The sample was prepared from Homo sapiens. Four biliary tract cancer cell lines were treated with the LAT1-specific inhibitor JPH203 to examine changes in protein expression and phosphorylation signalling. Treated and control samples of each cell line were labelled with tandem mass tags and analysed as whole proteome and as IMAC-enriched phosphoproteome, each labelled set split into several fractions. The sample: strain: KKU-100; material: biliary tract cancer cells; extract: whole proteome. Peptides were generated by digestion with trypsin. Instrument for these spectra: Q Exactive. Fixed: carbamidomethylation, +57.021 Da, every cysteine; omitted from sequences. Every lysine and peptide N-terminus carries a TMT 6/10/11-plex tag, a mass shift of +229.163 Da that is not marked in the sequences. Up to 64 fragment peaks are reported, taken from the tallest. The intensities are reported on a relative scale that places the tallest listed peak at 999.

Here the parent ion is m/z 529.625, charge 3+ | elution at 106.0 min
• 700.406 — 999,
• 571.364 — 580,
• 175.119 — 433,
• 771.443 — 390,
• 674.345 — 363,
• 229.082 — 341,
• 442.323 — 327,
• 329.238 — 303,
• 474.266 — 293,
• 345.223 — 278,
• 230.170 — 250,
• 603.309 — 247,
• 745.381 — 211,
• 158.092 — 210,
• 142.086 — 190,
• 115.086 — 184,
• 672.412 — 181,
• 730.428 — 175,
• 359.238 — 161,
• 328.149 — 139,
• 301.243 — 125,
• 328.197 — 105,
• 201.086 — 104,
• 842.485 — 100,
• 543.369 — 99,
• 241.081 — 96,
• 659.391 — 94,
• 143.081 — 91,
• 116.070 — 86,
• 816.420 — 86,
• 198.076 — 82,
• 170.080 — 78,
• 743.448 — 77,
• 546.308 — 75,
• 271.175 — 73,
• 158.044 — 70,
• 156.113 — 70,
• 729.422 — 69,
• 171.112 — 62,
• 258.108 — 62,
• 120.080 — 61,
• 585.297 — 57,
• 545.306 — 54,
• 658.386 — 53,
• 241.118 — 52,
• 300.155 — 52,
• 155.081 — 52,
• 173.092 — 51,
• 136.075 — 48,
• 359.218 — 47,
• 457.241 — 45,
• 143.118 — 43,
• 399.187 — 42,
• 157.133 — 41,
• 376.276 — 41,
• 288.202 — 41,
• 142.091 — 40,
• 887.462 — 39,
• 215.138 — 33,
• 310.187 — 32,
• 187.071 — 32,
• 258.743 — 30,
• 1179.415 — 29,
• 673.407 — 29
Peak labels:
y_1+ 175.12
y_2+ 288.20
y_3+ 345.22
y_4+ 474.27
y_5+ 603.31
y_6+ 674.35
y_7+ 745.38
y_8+ 816.42
y_9+ 887.46
b_1+ 329.24
b_2+ 442.32
b_3+ 571.36
b_4+ 700.41
b_5+ 771.44
b_6+ 842.49
y_1-NH3+ 158.09
y_2-NH3+ 271.18
y_3-NH3+ 328.20
y_4-NH3+ 457.24
y_5-H2O+ 585.30
a_1+ 301.24
a_3+ 543.37
a_4+ 672.41
a_5+ 743.45
internal-AA-CO 115.09
internal-AA 143.08
internal-GL-CO 143.12
internal-GL 171.11
internal-EA-CO 173.09
internal-EG 187.07
internal-EA 201.09
internal-EGL 300.16
tag ion 230.17
Suggested sequence: VLEEAAAAEEGLR, 0.99
Modified residues: only the fixed ones
Theoretical neutral mass: 1585.8514 Da
Matched intensity: 73%
Backbone bonds with an ion: 12 of 12
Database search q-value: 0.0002
Taxon: Homo sapiens
Measured neutral mass: 1585.853 Da
Stretches of unproven order: none